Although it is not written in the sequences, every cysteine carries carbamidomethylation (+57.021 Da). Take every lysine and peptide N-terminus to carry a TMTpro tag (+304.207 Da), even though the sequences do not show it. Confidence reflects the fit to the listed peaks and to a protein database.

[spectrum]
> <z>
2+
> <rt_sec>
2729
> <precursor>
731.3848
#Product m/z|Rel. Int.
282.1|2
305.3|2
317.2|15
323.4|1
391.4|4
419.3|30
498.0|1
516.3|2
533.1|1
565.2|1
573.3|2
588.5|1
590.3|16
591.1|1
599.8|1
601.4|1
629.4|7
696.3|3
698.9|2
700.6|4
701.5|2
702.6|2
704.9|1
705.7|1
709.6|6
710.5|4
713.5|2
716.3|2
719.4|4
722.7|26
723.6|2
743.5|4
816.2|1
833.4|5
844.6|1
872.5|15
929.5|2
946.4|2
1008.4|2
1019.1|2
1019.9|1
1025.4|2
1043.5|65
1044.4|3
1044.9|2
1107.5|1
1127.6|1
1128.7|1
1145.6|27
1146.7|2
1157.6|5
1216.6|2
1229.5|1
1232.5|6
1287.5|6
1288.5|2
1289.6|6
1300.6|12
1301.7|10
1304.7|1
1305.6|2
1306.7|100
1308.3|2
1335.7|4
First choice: NPLNEGTDAAR (prob. 99%)
Elemental formula: C54[13C]7H101N17[15N]2O22; Error: +0.4 ppm; Explained intensity: 52%; Cleavages seen: 7 of 10; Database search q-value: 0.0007; Organism: Mus musculus; Observed mass: 1460.755 Da; Termini: one end was not made by the enzyme
Fragment matches:
- y10, 1043.5
- b1, 419.3
- b8, 1145.6
- precursor-H2O^2+, 722.7
- y6, 590.3
- y3, 317.2
- b5, 872.5
- b3, 629.4
- b10, 1287.5
- y8, 833.4
- y7, 719.4
- a1, 391.4
- b4, 743.5
- y10 isotope, 1044.4
- b9, 1216.6
- b10 isotope, 1288.5
- b8 isotope, 1146.7

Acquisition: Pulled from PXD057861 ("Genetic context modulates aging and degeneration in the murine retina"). The material is from Mus musculus. The sample: material: retina; mixed conditions: nine mouse strains at 4, 12 and 18 months, both sexes, plus pooled carrier channel. Proteolytic enzyme: trypsin. Measured on Orbitrap Eclipse (CID). Low-resolution MS/MS; allow 0.5 m/z on fragment masses.